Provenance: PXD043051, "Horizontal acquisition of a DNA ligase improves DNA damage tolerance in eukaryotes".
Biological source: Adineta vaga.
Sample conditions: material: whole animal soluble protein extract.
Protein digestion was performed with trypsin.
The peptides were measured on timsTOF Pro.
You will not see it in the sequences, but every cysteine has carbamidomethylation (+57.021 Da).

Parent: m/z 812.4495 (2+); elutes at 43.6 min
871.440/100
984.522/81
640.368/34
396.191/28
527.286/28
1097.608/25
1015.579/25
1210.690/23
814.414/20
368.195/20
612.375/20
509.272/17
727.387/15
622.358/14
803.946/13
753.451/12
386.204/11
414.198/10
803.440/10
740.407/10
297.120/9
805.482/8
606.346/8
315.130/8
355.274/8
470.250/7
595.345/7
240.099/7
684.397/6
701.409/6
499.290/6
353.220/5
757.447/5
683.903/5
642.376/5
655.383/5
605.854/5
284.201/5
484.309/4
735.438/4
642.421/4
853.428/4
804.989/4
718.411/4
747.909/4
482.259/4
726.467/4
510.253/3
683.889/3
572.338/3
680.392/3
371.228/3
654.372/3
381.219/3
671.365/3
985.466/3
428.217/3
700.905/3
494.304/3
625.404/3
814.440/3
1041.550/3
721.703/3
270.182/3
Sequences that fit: {"EQGVLIIGSGSITHGR": "99%"}
PTMs: none | Molecular formula: C69H118N22O23 | Mass error: +6.4 ppm | Share of listed intensity explained: 74% | Bond coverage: 10 of 15 | Order taken from the database: E1-Q2, G10-S11, T13-R16
Fragment matches:
871.440/100 [y9]
984.522/81 [y10]
640.368/34 [b6]
396.191/28 [b4-H2O]
527.286/28 [b5]
1097.608/25 [y11]
1015.579/25 [unassigned]
1210.690/23 [y12]
814.414/20 [y8]
368.195/20 [unassigned]
612.375/20 [a6]
509.272/17 [b5-H2O]
727.387/15 [y7]
622.358/14 [b6-H2O]
803.946/13 [precursor-H2O²⁺ isotope]
753.451/12 [b7]
386.204/11 [a4]
414.198/10 [b4]
803.440/10 [precursor-H2O²⁺]
740.407/10 [unassigned]
297.120/9 [b3-H2O]
805.482/8 [unassigned]
606.346/8 [unassigned]
315.130/8 [b3]
355.274/8 [unassigned]
470.250/7 [y4]
595.345/7 [unassigned]
240.099/7 [b2-H2O]
684.397/6 [unassigned]
701.409/6 [unassigned]
499.290/6 [a5]
353.220/5 [unassigned]
757.447/5 [unassigned]
683.903/5 [unassigned]
642.376/5 [unassigned]
655.383/5 [y13²⁺]
605.854/5 [y12²⁺]
284.201/5 [unassigned]
484.309/4 [unassigned]
735.438/4 [b7-H2O]
642.421/4 [unassigned]
853.428/4 [y9-H2O]
804.989/4 [unassigned]
718.411/4 [unassigned]
747.909/4 [unassigned]
482.259/4 [unassigned]
726.467/4 [unassigned]
510.253/3 [b5-NH3]
683.889/3 [y14²⁺]
572.338/3 [unassigned]
680.392/3 [unassigned]
371.228/3 [internal IIGS]
654.372/3 [unassigned]
381.219/3 [unassigned]
671.365/3 [unassigned]
985.466/3 [unassigned]
428.217/3 [unassigned]
700.905/3 [unassigned]
494.304/3 [unassigned]
625.404/3 [unassigned]
814.440/3 [unassigned]
1041.550/3 [b11]
721.703/3 [unassigned]
270.182/3 [internal GVL]